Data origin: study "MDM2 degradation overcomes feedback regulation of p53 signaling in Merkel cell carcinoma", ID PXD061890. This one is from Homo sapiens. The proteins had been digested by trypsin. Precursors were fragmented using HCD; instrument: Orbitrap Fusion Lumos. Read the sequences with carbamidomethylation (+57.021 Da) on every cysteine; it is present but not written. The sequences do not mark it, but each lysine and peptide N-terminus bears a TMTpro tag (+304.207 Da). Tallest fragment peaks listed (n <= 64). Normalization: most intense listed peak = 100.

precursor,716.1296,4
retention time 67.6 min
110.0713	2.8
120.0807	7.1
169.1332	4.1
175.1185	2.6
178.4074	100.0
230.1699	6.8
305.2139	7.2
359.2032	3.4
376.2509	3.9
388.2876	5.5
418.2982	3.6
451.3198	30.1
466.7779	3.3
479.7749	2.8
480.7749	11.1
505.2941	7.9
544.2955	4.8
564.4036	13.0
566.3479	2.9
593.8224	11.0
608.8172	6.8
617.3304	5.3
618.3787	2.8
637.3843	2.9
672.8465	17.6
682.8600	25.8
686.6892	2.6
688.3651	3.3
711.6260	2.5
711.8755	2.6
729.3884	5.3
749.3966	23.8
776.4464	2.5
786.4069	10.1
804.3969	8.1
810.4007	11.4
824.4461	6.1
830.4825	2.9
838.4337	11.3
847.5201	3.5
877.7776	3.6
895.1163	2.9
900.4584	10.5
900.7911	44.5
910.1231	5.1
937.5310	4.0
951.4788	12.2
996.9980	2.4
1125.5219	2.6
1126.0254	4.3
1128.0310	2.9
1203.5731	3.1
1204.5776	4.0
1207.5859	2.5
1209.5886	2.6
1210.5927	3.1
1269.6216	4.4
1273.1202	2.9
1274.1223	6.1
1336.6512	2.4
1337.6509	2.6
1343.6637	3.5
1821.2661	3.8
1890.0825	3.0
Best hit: none found